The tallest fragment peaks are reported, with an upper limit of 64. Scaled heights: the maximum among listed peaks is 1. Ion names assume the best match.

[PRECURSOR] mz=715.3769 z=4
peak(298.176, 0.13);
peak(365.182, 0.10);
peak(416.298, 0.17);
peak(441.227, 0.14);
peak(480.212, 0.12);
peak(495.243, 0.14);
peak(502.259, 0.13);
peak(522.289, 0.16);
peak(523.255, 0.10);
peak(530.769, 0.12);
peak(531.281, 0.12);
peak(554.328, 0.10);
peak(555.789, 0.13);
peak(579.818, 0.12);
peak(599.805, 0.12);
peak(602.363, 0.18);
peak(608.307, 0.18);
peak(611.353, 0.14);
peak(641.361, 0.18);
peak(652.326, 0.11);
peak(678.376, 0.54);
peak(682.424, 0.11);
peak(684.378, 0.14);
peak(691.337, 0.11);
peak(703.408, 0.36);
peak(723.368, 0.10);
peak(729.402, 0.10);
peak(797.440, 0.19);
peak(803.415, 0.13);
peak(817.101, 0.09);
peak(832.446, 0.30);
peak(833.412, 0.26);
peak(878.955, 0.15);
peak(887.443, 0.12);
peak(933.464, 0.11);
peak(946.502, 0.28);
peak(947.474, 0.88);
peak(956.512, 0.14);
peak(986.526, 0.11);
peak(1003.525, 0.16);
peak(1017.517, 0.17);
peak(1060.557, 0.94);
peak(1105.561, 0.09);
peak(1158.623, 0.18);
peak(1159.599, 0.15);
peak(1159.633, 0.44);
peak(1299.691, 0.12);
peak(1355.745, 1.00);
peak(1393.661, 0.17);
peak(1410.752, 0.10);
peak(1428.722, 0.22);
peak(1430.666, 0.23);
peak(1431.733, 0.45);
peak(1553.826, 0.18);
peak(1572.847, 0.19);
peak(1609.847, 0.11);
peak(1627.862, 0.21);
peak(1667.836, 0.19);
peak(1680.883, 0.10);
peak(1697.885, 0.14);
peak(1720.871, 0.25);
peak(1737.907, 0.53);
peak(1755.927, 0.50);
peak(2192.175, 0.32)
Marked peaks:
298.176  internal-TPV
416.298  y3
480.212  b5
502.259  b11²⁺
602.363  y5
678.376  y12²⁺
703.408  y6
832.446  y7
833.412  b9
946.502  b10
947.474  y8
956.512  y19²⁺
1003.525  b11
1060.557  y9
1159.599  b13
1159.633  y10
1355.745  y12
1553.826  y14-NH3
1609.847  y15-H2O
1627.862  y15
1680.883  b19-H2O
1737.907  y17-H2O
1755.927  y17
First choice: AAYSSGKPAIGVGAGNTPVVIDETADIKR with an M+1 precursor - 45% or AAYSSGKPAIGVGAGN(deam)TPVVIDETADIKR - 30% or another sequence or form - 25%

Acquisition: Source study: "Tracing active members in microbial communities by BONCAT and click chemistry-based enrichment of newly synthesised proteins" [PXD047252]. The study covers Saccharomyces cerevisiae and Escherichia coli str. K-12 substr. W3110. Peptides were generated by digestion with trypsin. The peptides were measured on Bruker Daltonics timsTOF series.